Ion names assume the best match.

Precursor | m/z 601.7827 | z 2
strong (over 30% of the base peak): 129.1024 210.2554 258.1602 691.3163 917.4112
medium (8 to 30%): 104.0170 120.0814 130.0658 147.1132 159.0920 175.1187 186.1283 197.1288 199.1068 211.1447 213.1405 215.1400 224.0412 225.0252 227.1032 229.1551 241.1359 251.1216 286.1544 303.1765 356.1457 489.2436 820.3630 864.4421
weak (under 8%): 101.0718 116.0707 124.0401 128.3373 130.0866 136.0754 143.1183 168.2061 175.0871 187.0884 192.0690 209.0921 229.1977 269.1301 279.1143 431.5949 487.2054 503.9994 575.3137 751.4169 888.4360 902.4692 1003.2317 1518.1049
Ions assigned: 175.1187 y1; 303.1765 y2; 489.2436 y4; 691.3163 y5; 820.3630 y6; 917.4112 y7; 286.1544 b2; 258.1602 a2; 101.0718 immonium Q; 159.0920 immonium W
Peptide call: WVPEW[Oxidation]GEQR (confidence 90%)
PTMs: oxidation on W5
Formula: C55H75N15O16
Theoretical neutral mass: 1201.5516 Da
Error: -0.6 ppm
Cleavages seen: 6 of 8
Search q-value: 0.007
Protein: Isoleucine--tRNA ligase (ileS, Q45477)
Location: 431-439
Species: Bacillus subtilis
Neutral mass: 1201.551 Da
Residues whose order the peaks leave open: W1-V2, G6-E7

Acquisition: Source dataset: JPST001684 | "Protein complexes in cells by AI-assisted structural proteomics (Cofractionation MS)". Organism(s): Bacillus subtilis subsp. subtilis str. 168. Experimental condition: strain: 168. Proteolytic enzyme: trypsin. Which instrument? Q Exactive.